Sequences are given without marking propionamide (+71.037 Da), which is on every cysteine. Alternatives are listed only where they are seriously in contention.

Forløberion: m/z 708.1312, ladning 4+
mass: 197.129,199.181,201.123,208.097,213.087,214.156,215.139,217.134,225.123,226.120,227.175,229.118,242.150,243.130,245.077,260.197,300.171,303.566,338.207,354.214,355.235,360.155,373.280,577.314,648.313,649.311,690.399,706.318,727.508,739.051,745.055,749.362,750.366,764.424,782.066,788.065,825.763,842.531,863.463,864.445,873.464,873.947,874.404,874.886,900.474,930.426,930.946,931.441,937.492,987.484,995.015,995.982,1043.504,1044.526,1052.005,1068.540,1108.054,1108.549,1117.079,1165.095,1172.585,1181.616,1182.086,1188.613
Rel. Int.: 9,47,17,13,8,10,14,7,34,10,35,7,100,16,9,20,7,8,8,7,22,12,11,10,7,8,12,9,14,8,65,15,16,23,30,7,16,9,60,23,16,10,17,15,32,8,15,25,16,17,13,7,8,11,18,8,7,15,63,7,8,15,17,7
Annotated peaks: 260.20: y2, 373.28: y3, 727.51: y6, 842.53: y7, 764.42: y13^2, 873.46: y14^2, 937.49: y15^2, 995.02: y16^2, 1068.54: y17^2, 1117.08: y18^2, 745.06: y18^3, 1181.62: y19^2, 788.07: y19^3, 825.76: y20^3, 863.46: y21^3, 242.15: b2, 355.24: b3, 1052.01: b17^2, 1108.55: b18^2, 1172.59: b19^2, 782.07: b19^3, 864.45: y14-H2O^2, 1108.05: y18-H2O^2, 225.12: b2-NH3, 338.21: b3-NH3, 1043.50: b17-NH3^2, 214.16: a2, 199.18: int(LL-CO), 201.12: int(DL-CO), 227.18: int(LL), 229.12: int(DL), 245.08: int(ED), 360.16: int(PFD), 706.32: int(PFDKW(diox))
Proposed peptides:
#1 LQLLEPFDKW(diox)DGRDLEDLQILIK [90%]
Mods: dioxidation on W10
Molecular formula: C129H205N31O40
Monoisotopic mass: 2828.4960 Da
Mass error: -0.1 ppm
Bond coverage: 15 of 22
Source protein: Aconitate hydratase, mitochondrial (ACO2, P20004)

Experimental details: The sample was sourced from Bos taurus. Sample conditions: strain: German Holstein; material: kidney cortex and medulla; medium: total mixed ration, 15% crude protein. The digesting enzyme was trypsin. Tandem mass spectra were obtained on Q Exactive HF.